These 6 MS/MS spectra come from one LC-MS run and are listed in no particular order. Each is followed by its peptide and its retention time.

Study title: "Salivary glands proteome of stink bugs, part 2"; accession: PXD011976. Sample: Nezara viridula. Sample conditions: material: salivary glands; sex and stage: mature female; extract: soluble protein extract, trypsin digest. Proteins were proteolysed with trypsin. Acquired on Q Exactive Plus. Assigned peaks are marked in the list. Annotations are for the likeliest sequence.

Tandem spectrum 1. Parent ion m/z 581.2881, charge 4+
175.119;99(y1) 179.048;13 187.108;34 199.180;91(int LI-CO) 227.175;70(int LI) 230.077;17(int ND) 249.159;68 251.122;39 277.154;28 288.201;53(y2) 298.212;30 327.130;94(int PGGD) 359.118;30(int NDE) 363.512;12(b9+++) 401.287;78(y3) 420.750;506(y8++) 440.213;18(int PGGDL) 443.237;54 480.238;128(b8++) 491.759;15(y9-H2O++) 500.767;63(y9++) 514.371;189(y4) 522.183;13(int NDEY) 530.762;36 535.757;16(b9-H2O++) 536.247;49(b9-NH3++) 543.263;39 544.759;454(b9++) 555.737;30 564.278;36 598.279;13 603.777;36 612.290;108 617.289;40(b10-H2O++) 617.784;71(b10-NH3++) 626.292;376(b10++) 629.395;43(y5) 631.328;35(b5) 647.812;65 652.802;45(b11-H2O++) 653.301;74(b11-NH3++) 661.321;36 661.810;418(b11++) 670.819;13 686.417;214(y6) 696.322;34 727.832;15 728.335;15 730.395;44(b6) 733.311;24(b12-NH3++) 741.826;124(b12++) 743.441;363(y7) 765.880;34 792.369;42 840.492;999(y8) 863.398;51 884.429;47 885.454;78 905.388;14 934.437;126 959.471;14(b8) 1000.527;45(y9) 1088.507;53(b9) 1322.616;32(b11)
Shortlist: {"HKDHIVNDEYAC[+57.0215]PGGDLILR": "99%"}
Eluted at 29.1 min

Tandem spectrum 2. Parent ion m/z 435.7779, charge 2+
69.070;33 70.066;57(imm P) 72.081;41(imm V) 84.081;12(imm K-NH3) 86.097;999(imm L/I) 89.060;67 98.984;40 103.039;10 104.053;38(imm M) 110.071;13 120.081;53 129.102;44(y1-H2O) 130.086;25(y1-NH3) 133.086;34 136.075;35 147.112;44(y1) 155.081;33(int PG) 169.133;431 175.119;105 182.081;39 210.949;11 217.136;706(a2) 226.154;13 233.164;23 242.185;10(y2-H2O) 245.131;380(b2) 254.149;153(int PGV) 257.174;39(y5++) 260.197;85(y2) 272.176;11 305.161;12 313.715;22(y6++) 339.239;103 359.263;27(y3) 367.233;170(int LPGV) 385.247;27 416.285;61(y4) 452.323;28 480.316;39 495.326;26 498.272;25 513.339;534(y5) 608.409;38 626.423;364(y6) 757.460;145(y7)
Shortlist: {"IMLPGVLK": "99%"}
Eluted at 37.9 min

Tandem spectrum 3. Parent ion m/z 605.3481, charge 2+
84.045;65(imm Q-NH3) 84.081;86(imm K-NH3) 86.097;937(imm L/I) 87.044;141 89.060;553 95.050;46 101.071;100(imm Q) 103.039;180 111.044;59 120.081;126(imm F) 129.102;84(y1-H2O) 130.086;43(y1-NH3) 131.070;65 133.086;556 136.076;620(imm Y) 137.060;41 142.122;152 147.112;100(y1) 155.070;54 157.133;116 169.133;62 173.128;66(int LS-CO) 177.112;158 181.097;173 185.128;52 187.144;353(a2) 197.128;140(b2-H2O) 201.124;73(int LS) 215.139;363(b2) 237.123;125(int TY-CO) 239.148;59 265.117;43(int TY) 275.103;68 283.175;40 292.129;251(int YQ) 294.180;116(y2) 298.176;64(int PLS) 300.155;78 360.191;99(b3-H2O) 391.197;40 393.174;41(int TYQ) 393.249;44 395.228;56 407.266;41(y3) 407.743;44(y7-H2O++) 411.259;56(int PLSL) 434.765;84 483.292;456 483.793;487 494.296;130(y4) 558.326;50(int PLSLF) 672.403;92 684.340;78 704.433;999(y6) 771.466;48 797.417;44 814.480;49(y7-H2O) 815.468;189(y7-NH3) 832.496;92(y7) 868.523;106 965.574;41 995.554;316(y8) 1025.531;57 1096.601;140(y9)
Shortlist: {"ITYQPLSLFK": "99%"}
Likely also present: ELPPVAAEILR/2 at m/z 604.36, with 672.403 is y6, 771.466 is y7, 868.523 is y8, 965.574 is y9
Eluted at 45.7 min

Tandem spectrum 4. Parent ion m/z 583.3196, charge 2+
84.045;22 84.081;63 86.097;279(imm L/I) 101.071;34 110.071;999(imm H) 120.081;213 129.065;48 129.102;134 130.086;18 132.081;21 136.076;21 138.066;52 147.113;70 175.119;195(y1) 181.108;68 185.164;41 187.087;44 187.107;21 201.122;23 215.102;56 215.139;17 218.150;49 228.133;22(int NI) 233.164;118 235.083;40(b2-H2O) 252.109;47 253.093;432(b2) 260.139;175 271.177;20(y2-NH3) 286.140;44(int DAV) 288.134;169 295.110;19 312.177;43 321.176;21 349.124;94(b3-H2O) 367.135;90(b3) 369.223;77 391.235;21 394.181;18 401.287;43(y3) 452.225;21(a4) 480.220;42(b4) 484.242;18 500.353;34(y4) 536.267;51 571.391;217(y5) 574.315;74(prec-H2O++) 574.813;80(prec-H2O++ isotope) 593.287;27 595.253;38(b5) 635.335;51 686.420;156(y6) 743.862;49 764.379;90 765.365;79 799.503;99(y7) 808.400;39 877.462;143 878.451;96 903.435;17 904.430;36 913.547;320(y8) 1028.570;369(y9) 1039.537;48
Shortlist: {"HDNIDAVIIR": "99%"}
Likely also present: TWIEVSGSSAK/2 at m/z 582.80, with 147.113 is y1, 218.150 is y2, 288.134 is b2, 536.267 is y6, 635.335 is y7, 764.379 is y8, 877.462 is y9
Eluted at 25.6 min

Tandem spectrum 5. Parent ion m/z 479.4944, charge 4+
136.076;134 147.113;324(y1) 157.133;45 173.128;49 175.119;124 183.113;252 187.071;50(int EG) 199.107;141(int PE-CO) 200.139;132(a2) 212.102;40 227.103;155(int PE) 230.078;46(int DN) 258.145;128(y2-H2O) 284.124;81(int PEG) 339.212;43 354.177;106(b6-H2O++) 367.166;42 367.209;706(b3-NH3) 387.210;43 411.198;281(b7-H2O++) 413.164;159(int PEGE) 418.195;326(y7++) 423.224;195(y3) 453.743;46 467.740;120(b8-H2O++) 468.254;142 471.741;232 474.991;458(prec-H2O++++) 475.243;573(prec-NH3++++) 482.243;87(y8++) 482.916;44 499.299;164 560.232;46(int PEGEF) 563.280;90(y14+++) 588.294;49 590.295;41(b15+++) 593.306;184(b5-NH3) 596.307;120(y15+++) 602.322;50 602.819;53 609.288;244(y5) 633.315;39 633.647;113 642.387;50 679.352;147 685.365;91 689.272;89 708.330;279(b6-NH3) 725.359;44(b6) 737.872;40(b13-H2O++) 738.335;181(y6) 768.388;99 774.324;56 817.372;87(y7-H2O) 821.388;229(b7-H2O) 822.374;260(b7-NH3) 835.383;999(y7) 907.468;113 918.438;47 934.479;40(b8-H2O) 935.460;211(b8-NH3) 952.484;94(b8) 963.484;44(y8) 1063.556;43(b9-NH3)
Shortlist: {"QVRPEDNLKPEGEFEK": "99%"}
Eluted at 20.7 min

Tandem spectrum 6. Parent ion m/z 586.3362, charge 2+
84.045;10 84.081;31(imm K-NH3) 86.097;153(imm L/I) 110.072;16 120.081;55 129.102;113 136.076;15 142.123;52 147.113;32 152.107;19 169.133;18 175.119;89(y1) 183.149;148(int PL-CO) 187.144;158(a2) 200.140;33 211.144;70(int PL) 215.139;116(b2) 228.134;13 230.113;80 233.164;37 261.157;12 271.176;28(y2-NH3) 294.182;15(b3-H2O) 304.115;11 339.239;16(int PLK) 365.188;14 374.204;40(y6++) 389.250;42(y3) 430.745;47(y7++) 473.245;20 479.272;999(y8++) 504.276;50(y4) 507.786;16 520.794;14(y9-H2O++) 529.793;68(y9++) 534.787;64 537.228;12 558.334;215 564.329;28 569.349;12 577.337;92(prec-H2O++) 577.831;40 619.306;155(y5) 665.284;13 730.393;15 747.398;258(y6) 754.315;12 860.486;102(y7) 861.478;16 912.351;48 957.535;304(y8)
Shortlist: {"LTPLKDDTLR": "99%"}
Eluted at 21.0 min